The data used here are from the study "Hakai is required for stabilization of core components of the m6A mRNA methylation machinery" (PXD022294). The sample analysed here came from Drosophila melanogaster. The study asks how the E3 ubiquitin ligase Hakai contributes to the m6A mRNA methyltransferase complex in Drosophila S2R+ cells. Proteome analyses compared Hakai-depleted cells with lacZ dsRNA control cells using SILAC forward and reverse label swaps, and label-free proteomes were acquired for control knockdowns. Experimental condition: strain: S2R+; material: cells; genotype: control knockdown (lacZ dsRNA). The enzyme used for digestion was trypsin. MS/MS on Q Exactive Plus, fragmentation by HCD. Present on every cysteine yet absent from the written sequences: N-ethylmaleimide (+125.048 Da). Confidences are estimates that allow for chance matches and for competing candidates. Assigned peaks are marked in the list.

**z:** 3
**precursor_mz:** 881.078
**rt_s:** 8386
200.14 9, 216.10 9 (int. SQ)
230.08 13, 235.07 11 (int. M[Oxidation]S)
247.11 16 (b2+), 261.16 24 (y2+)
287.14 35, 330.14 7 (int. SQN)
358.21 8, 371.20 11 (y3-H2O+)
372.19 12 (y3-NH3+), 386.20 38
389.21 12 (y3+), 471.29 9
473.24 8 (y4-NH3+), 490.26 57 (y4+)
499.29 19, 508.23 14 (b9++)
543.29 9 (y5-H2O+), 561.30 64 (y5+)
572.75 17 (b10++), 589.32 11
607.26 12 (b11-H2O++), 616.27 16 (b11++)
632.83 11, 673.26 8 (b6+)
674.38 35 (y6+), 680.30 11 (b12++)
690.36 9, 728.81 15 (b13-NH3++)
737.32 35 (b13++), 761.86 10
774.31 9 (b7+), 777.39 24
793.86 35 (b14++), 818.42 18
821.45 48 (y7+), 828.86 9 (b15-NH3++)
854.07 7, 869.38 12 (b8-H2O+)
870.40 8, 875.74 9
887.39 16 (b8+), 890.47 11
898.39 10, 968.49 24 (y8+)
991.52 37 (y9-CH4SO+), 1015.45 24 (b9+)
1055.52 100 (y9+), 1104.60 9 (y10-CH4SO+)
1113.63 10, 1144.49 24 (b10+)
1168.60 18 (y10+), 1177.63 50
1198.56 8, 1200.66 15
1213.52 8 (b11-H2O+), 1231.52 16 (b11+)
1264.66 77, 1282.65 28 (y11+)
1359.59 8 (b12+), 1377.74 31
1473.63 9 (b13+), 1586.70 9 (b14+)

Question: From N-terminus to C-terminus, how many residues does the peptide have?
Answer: Residues: 23.

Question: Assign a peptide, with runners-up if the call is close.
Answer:
* VM[Oxidation]SDSHTLQESQNLSM[Oxidation]FLATQNK (99%)
Likely interfering peptide: TGQVISPTM[Oxidation]TAASTLLR/2 at m/z 881.97, with b3+ = 287.14, b4+ = 386.20, b5+ = 499.29, y11+ = 1177.63, y12+ = 1264.66, y13+ = 1377.74